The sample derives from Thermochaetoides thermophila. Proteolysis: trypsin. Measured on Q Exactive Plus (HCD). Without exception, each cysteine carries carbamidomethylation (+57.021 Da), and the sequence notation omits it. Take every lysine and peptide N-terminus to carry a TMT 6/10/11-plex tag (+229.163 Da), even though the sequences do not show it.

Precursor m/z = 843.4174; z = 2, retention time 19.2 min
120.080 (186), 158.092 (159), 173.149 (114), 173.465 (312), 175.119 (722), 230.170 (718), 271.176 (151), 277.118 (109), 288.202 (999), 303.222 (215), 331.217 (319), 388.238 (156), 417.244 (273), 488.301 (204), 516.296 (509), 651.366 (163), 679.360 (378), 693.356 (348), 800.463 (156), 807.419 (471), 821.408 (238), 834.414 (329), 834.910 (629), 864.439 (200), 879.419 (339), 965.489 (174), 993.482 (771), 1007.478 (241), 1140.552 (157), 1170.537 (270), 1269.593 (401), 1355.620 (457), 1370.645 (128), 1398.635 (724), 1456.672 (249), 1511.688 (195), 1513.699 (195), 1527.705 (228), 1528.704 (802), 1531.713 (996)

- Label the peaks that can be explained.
  288.202 [y2+], 993.482 [b7+], 1398.635 [b10+], 175.119 [y1+], 230.170 [intact tag], 834.910 [precursor-NH3++], 516.296 [b3+], 807.419 [b5+], 1355.620 [y11+], 1269.593 [b9+], 679.360 [b4+], 693.356 [y5+], 879.419 [y7+], 834.414 [precursor-H2O++], 331.217 [b1+], 417.244 [y3+], 1170.537 [y9+], 1007.478 [y8+], 303.222 [a1+], 488.301 [a3+], 864.439 [b6+], 120.080 [immonium F], 965.489 [a7+], 651.366 [a4+], 158.092 [y1-NH3+], 1140.552 [b8+], 388.238 [b2+], 271.176 [y2-NH3+], 1370.645 [a10+], 277.118 [internal EF]

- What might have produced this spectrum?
  TGQYQGEFEEIR
Estimated probability: 0.99